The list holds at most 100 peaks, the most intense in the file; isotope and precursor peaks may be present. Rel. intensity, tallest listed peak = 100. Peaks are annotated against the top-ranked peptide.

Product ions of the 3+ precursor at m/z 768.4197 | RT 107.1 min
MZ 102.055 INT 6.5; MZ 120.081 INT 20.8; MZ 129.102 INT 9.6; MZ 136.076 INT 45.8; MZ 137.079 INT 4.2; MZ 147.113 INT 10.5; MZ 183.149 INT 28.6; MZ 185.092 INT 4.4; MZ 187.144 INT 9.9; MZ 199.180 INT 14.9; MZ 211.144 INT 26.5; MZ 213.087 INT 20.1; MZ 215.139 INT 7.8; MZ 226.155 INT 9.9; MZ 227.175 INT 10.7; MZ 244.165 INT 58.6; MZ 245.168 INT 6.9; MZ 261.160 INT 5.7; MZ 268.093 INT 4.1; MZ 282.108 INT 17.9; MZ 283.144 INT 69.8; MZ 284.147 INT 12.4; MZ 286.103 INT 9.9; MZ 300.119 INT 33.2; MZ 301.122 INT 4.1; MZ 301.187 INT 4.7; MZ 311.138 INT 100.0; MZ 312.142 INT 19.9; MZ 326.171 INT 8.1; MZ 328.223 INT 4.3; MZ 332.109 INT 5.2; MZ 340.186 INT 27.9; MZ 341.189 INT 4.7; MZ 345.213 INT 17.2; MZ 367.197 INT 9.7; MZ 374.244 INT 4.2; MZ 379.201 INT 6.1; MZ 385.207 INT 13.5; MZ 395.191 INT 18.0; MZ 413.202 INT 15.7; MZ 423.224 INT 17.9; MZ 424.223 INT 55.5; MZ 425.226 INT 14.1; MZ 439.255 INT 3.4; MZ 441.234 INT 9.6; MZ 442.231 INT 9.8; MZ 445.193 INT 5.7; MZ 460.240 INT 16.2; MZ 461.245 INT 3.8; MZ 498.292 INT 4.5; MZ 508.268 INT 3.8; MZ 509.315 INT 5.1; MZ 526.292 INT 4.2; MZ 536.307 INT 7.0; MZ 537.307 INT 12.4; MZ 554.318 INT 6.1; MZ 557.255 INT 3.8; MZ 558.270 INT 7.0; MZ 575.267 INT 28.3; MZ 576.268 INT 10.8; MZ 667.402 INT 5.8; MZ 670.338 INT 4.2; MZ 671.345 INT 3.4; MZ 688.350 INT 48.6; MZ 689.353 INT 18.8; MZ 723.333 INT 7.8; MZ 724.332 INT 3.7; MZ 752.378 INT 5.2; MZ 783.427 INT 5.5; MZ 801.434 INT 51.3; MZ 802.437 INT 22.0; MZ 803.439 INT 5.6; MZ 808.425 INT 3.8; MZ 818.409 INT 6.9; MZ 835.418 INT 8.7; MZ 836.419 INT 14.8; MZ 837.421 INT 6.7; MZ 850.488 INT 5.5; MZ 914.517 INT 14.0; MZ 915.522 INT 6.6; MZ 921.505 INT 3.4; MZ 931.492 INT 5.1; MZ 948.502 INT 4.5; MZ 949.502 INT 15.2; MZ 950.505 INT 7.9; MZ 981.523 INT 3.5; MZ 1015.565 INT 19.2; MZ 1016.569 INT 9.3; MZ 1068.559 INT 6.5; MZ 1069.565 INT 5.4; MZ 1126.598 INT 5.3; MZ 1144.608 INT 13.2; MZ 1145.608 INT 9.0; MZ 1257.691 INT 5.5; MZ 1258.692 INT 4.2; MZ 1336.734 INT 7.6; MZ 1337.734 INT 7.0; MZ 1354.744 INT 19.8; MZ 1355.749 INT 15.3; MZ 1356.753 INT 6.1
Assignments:
ion	m/z
Imm-E	102.055
Imm-F	120.081
y1-H2O	129.102
Imm-Y	136.076
Imm-Y iso1	137.079
y1	147.113
internal LP-CO	183.149
internal PD-CO	185.092
internal TL-CO	187.144
internal IL-CO	199.180
internal LP	211.144
internal PD	213.087
internal TL	215.139
y2-H2O	226.155
internal IL	227.175
y2	244.165
y2 iso1	245.168
internal FI	261.160
internal PDS-H2O	282.108
a2	283.144
a2 iso1	284.147
internal PDS	300.119
internal PDS iso1	301.122
b2	311.138
b2 iso1	312.142
internal LPD	326.171
internal TLL	328.223
internal DDT	332.109
internal PLE	340.186
internal PLE iso1	341.189
y3	345.213
internal FIL	374.244
internal LPDS	413.202
b3	424.223
b3 iso1	425.226
internal ILPD	439.255
internal PLET	441.234
y4-H2O	442.231
internal IDDT	445.193
y4	460.240
y4 iso1	461.245
a4	509.315
b4	537.307
internal PLETL	554.318
y5-H2O	557.255
y5	575.267
y5 iso1	576.268
internal PLETLL	667.402
y6-H2O	670.338
y6-H2O iso1	671.345
y6	688.350
y6 iso1	689.353
y7-H2O	783.427
y7	801.434
y7 iso1	802.437
y7 iso2	803.439
a7	808.425
b7-H2O	818.409
b7	836.419
b7 iso1	837.421
y8	914.517
y8 iso1	915.522
a8	921.505
b8-H2O	931.492
b8	949.502
b8 iso1	950.505
y9	1015.565
y9 iso1	1016.569
y10-H2O	1126.598
y10	1144.608
y10 iso1	1145.608
y11	1257.691
y11 iso1	1258.692
y12-H2O	1336.734
y12-H2O iso1	1337.734
y12	1354.744
y12 iso1	1355.749
y12 iso2	1356.753
Putative peptide: YFILPDSLPLETLLIDDTPK, probability 99%
Calculated mass: 2302.2348 Da; Precursor mass error: +1.1 ppm; Intensity explained: 88%; Precursor neutral mass: 2302.237 Da

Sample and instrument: Sample organism: Drosophila melanogaster. Enzymatic digestion was performed using trypsin. The fragmentation method was HCD, and the measurements were made on Q Exactive.